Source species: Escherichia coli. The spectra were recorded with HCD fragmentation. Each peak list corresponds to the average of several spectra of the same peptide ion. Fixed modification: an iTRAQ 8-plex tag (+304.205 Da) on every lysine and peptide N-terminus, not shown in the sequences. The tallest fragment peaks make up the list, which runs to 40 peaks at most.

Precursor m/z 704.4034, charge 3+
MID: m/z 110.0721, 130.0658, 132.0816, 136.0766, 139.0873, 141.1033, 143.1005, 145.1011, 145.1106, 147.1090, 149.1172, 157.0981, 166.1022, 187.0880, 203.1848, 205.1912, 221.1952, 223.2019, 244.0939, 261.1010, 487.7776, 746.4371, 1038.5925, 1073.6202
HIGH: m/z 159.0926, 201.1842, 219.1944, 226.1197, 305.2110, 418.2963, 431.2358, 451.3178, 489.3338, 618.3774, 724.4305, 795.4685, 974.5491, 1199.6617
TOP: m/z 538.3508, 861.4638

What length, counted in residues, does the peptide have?
14 residues in total.

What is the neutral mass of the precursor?
2110.188 Da, calculated as (m/z − 1.00728) × 3.

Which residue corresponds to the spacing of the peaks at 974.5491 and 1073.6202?
The match is valine (V): gap 99.0711, residue mass 99.0684.

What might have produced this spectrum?
LAEQDIVGSVAWSK
Conf.: 99%
Alternative assignments: nothing close

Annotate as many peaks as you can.
int(VG) = 157.0981, imm(W) = 159.0926, int(QD) = 244.0939, cleaved tag = 305.2110, b_1 = 418.2963, y_1 = 451.3178, b_2 = 489.3338, y_2 = 538.3508, b_3 = 618.3774, y_3 = 724.4305, b_4 = 746.4371, y_4 = 795.4685, b_5 = 861.4638, b_6 = 974.5491, y_7 = 1038.5925, b_7 = 1073.6202, b_9-H2O = 1199.6617

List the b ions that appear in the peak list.
b1, b2, b3, b4, b5, b6 and b7.

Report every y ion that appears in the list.
y1, y2, y3, y4 and y7.

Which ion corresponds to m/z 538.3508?
The peak at m/z 538.3508 is the ion y_2, which here means the last 2 residues (SK), charge 1+.

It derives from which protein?
Argininosuccinate lyase (argH, P11447), residues 29 to 42.